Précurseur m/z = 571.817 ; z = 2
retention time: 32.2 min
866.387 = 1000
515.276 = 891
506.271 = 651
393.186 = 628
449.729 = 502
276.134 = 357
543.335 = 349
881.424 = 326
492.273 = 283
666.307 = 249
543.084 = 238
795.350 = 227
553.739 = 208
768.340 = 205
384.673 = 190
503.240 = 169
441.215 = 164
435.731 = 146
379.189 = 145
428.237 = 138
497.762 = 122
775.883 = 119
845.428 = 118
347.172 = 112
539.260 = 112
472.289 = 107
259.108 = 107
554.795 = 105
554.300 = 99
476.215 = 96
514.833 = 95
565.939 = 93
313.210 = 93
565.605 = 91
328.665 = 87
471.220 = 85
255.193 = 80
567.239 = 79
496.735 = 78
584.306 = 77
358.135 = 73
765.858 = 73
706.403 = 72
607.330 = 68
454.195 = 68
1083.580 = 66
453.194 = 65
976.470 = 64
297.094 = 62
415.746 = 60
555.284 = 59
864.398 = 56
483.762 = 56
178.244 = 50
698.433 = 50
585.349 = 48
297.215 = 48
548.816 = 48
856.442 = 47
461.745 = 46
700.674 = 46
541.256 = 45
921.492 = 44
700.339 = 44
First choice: RRDNNELLL (confidence 99%)
Modified residues: none | Elemental formula: C47H83N17O16 | Calculated mass: 1141.6204 Da | Matched intensity: 31% | Bond coverage: 6 of 8 | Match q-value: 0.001 | Taxon: Homo sapiens | Measured neutral mass: 1141.619 Da | Order taken from the database: none
Peak assignments: 313.210: b2, 328.665: b5++, 358.135: int NNE, 384.673: b6-NH3++, 393.186: b6++, 428.237: b3, 441.215: b7-NH3++, 449.729: b7++, 471.220: int NNEL, 497.762: b8-NH3++, 506.271: b8++, 768.340: b6-NH3, 881.424: b7-NH3
Further peaks fit a co-eluting peptide: FQAEVNRMM[Oxidation], charge 2, m/z 571.26; its peaks: 276.134: b2, 297.094: y2, 347.172: b3, 453.194: y3, 476.215: b4, 567.239: y4, 666.307: y5, 795.350: y6, 845.428: b7, 866.387: y7, 976.470: b8

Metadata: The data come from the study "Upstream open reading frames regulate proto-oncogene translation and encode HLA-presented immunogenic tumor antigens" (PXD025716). The origin of the sample is Homo sapiens. Sample details: material: CD34-enriched hematopoietic progenitor cells from mobilized blood; clinical group: benign (no hematological malignancy); extract: HLA class I peptides (W6/32 immunoaffinity); method: nano-LC-MS/MS, Orbitrap Fusion Lumos, CID, positive. Protease digestion: not performed. Acquired with CID fragmentation.